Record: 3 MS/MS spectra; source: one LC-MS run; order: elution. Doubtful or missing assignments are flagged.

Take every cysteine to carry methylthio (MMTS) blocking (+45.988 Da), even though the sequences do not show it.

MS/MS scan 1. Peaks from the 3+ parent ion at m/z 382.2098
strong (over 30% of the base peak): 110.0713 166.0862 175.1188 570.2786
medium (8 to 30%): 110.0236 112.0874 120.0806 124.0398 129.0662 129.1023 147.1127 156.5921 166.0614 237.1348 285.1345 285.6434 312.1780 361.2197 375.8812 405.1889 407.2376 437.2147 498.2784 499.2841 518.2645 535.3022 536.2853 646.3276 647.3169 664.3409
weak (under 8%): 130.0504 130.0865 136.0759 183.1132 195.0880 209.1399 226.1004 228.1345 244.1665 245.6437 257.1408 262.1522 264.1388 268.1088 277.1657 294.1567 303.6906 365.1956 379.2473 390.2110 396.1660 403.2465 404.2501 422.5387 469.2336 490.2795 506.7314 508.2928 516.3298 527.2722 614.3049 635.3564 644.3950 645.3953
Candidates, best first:
- QVFRSHASGR (0.30)
Explained peaks: 110.0713 = immonium H; 175.1188 = y1; 120.0806 = immonium F; 112.0874 = immonium R-NH3; 228.1345 = b2; 490.2795 = int(VFRS); 614.3049 = y6; 390.2110 = y4; 403.2465 = int(VFR); 264.1388 = y5++; 527.2722 = y5

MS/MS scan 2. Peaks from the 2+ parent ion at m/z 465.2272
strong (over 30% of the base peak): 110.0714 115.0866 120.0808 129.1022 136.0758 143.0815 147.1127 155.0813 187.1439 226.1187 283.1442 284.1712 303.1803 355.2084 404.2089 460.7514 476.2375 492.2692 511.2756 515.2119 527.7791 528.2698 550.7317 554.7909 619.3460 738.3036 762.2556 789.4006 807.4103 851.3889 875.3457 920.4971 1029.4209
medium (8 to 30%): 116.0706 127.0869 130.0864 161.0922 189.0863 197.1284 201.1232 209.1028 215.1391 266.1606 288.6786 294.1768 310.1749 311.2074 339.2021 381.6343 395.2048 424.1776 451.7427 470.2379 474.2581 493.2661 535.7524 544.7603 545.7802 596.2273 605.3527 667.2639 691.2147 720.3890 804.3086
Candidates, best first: no peptide assigned

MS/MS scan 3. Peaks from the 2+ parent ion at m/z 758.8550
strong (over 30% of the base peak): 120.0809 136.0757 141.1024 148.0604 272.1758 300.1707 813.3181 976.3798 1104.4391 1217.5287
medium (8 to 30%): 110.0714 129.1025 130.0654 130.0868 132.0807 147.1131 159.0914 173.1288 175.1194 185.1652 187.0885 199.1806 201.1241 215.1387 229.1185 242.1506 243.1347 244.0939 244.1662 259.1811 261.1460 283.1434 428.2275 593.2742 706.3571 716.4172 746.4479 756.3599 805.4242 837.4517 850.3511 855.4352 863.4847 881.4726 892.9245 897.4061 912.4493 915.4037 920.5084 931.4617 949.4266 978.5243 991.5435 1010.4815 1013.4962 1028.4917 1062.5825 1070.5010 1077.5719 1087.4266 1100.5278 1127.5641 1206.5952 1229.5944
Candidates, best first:
- LWLQYPCFMNR (0.85)
Chemical formula: C70H101N17O15S3
Intensity explained: 44%
Order taken from the database: L1-W2, P6-N10
Explained peaks: 813.3181 = y6; 300.1707 = b2; 120.0809 = immonium F; 1104.4391 = y8; 1217.5287 = y9; 976.3798 = y7; 136.0757 = immonium Y; 272.1758 = a2; 159.0914 = immonium W; 242.1506 = int(LQ); 175.1194 = y1; 1087.4266 = y8-NH3; 428.2275 = int(WLQ)

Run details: The specimen is from Rattus norvegicus. Conditions of this sample: strain: BXH6 recombinant inbred; material: liver; genotype: wild type. Cleavage enzyme: trypsin. These are HCD spectra acquired on Orbitrap Exploris 480.